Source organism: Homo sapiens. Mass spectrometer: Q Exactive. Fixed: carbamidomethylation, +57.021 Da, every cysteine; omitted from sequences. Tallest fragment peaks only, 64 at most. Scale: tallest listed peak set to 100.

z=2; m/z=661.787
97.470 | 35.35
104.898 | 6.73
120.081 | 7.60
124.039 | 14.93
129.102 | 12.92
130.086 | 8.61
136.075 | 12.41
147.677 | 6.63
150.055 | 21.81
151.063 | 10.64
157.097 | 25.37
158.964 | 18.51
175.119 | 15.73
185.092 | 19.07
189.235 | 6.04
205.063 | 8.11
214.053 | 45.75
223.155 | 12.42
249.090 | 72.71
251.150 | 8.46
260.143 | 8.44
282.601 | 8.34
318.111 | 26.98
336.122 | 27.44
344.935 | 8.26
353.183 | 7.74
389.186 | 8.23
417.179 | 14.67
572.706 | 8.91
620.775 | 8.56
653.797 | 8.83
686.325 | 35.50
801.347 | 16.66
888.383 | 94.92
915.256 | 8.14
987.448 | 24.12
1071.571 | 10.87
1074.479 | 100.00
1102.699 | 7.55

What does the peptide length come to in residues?
11 amino acid residues.

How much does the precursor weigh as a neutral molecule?
The value is 1321.559 Da, the product of (m/z − 1.00728) and 2.

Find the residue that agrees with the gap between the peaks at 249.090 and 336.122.
The distance between the peaks is 87.032, which fits the residue mass of serine (S), 87.032.

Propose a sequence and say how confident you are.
{"TM[+15.9949]SVSDFNYSR": "99%"}

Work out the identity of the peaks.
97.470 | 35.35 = ?
104.898 | 6.73 = ?
120.081 | 7.60 = immonium F
124.039 | 14.93 = ?
129.102 | 12.92 = ?
130.086 | 8.61 = ?
136.075 | 12.41 = immonium Y
147.677 | 6.63 = ?
150.055 | 21.81 = ?
151.063 | 10.64 = ?
157.097 | 25.37 = ?
158.964 | 18.51 = ?
175.119 | 15.73 = y1
185.092 | 19.07 = b2-CH4SO
189.235 | 6.04 = ?
205.063 | 8.11 = ?
214.053 | 45.75 = ?
223.155 | 12.42 = ?
249.090 | 72.71 = b2
251.150 | 8.46 = ?
260.143 | 8.44 = ?
282.601 | 8.34 = ?
318.111 | 26.98 = b3-H2O
336.122 | 27.44 = b3
344.935 | 8.26 = ?
353.183 | 7.74 = ?
389.186 | 8.23 = ?
417.179 | 14.67 = b4-H2O
572.706 | 8.91 = ?
620.775 | 8.56 = ?
653.797 | 8.83 = ?
686.325 | 35.50 = y5
801.347 | 16.66 = y6
888.383 | 94.92 = y7
915.256 | 8.14 = ?
987.448 | 24.12 = y8
1071.571 | 10.87 = ?
1074.479 | 100.00 = y9
1102.699 | 7.55 = ?

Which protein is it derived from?
Erbin (ERBIN, Q96RT1), residues 1156 to 1166.

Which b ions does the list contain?
b2 and b3.